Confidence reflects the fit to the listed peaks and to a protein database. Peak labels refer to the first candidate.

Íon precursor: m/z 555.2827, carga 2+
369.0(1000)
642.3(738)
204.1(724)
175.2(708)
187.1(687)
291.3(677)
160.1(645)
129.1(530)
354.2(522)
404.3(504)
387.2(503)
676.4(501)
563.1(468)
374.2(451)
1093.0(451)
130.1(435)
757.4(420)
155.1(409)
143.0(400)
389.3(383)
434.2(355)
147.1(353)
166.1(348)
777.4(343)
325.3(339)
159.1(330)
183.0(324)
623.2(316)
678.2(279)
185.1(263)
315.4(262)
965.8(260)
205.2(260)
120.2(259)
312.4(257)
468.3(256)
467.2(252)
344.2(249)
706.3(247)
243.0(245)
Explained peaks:
* 147.1 = y1
* 204.1 = y2
* 291.3 = y3
* 404.3 = y4
* 642.3 = y6
* 757.4 = y7
* 183.0 = b2
* 468.3 = b5
* 706.3 = b7
* 129.1 = y1-H2O
* 155.1 = a2
* 678.2 = a7
Rank 1: [Ammonia-loss]-QAGLDTHLSGK
Conf.: 0.99
Calculated mass: 1108.5513 Da
Share of listed intensity explained: 32%
Organism: Mus musculus
Stretches of unproven order: Q1-A2, G3-L4, T6-H7

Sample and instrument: Species of origin: Mus musculus. Recorded for this sample: material: spinal cord lysate; extract: SDS-PAGE gel slice, in-gel trypsin digest. Spectra from Orbitrap Fusion Lumos. Fragment m/z values are accurate only to about 0.5.